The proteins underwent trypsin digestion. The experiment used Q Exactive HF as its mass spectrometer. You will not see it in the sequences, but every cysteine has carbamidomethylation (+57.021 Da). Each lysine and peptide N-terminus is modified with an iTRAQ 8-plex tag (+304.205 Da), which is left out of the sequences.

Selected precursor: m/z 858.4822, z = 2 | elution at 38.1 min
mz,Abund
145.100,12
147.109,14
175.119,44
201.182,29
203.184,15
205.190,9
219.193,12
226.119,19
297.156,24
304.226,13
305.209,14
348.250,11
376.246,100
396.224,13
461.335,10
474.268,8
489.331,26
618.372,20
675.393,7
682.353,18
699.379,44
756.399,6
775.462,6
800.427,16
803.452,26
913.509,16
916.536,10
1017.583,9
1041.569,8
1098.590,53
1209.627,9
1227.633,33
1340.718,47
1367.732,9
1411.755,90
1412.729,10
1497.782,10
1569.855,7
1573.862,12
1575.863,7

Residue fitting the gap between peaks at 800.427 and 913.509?
Spacing 113.082 -> leucine or isoleucine (L/I), residue mass 113.084.

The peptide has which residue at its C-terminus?
R = arginine.

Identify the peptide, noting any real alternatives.
- ALEGQLTPQAVER (very strong, 99%)

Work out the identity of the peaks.
y1	175.119
int PQ	226.119
int PQA	297.156
a1	348.250
b1	376.246
int PQAV	396.224
a2	461.335
y4	474.268
b2	489.331
b3	618.372
b4	675.393
y6-NH3	682.353
y6	699.379
a5	775.462
y7	800.427
b5	803.452
y8	913.509
b6	916.536
b7	1017.583
y9	1041.569
y10	1098.590
y11-H2O	1209.627
y11	1227.633
y12	1340.718

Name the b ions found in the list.
b1, b2, b3, b4, b5, b6 and b7.

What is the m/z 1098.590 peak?
The m/z 1098.590 peak is y10, meaning the last 10 residues (GQLTPQAVER), charge 1+.

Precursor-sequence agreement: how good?
Compared with the calculated m/z (858.4833), the error amounts to -1.3 ppm.